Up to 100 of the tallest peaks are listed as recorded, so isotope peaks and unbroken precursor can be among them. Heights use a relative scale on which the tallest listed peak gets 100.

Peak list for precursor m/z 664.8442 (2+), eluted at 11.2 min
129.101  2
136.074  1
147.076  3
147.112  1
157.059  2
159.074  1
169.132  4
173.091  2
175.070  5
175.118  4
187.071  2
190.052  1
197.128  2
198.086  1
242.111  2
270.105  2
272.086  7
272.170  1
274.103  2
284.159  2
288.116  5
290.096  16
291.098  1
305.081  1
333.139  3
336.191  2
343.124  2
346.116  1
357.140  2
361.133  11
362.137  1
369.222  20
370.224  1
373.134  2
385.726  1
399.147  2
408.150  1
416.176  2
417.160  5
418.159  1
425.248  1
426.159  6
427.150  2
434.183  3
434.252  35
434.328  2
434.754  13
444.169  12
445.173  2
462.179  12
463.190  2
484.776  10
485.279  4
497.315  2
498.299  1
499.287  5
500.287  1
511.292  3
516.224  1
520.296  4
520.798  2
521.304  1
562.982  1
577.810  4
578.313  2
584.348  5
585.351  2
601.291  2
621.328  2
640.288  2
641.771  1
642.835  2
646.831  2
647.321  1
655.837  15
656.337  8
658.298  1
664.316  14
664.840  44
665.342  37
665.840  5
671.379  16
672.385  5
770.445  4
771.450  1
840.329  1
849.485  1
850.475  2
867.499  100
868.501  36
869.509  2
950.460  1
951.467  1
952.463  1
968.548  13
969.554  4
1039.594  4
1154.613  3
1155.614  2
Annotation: 175.118 (y(1) +R), 272.170 (y(2) +P), 369.222 (y(3) +P), 497.315 (y(4) +K), 584.348 (y(5) +S), 671.379 (y(6) +S), 336.191 (y(6)²⁺), 770.445 (y(7) +V), 385.726 (y(7)²⁺), 867.499 (y(8) +P), 434.252 (y(8)²⁺), 968.548 (y(9) +T), 484.776 (y(9)²⁺), 1039.594 (y(10) +A), 520.296 (y(10)²⁺), 1154.613 (y(11) +D), 577.810 (y(11)²⁺), 621.328 (y(12)²⁺ +S), 175.070 (b(2) +SS), 290.096 (b(3) +D), 361.133 (b(4) +A), 462.179 (b(5) +T), 658.298 (b(7) +PV), 849.485 (y(8)-H2O), 850.475 (y(8)-NH3), 425.248 (y(8)-H2O²⁺), 511.292 (y(10)-H2O²⁺), 157.059 (b(2)-H2O), 272.086 (b(3)-H2O), 343.124 (b(4)-H2O), 444.169 (b(5)-H2O), 640.288 (b(7)-H2O), 147.076 (a(2)), 333.139 (a(4)), 434.183 (a(5)), 655.837 (precursor-H2O²⁺), 664.840 (precursor²⁺), 159.074 (internal DA-CO), 169.132 (internal PV-CO), 173.091 (internal AT), 187.071 (internal DA), 197.128 (internal PV), 270.105 (internal DAT-H2O), 274.103 (internal SDA), 284.159 (internal PVS), 288.116 (internal DAT), 499.287 (internal PVSSK), 291.098 (b(3) 13C), 362.137 (b(4) 13C), 370.224 (y(3) 13C), 434.754 (y(8)²⁺ 13C), 445.173 (b(5)-H2O 13C), 485.279 (y(9)²⁺ 13C), 500.287 (internal PVSSK 13C), 520.798 (y(10)²⁺ 13C), 521.304 (y(10)²⁺ 13C2), 578.313 (y(11)²⁺ 13C), 585.351 (y(5) 13C), 656.337 (precursor-H2O²⁺ 13C), 665.342 (precursor²⁺ 13C), 665.840 (precursor²⁺ 13C2), 672.385 (y(6) 13C), 771.450 (y(7) 13C), 868.501 (y(8) 13C), 869.509 (y(8) 13C2), 969.554 (y(9) 13C), 1155.614 (y(11) 13C)
Best candidate: SSDATPVSSKPPR
ID confidence: 0.99
Other contenders: none found
Modified residues: none; Chemical formula: C55H93N17O21; Calculated mass: 1327.6732 Da; Taxon: Caenorhabditis elegans; Neutral mass: 1327.674 Da; Stretches of unproven order: none

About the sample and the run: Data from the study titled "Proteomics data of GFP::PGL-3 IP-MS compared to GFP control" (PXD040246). Sample: Caenorhabditis elegans. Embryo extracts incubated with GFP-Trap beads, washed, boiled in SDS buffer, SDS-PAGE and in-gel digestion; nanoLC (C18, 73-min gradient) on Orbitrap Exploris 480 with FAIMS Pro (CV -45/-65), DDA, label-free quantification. The sample: material: embryos; treatment: heat stress (26 °C); extract: GFP-Trap immunoprecipitation. Proteins were digested with trypsin. Recorded with HCD fragmentation (instrument: Orbitrap Exploris 480).